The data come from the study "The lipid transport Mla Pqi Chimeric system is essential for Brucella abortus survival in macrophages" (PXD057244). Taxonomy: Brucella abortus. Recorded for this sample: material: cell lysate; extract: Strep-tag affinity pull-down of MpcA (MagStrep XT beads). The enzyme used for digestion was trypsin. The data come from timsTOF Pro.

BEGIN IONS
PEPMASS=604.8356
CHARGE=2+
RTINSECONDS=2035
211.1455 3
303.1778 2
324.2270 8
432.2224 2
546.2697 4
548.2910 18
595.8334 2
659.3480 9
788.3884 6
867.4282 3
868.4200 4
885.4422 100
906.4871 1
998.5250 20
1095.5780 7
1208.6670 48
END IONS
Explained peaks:
ion	m/z
y2	303.1778
y3	432.2224
y4	546.2697
y5	659.3480
y6	788.3884
y7	885.4422
y8	998.5250
y9	1095.5780
y9++	548.2910
b2	211.1455
b3	324.2270
b8	906.4871
y7-H2O	867.4282
y7-NH3	868.4200
precursor-H2O++	595.8334
precursor	1208.6670
Matches: {"IPLPELNEQR": 0.99}
Modified residues: none | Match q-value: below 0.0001 | Taxon: Brucella abortus | Order not shown by the fragments: Q9-R10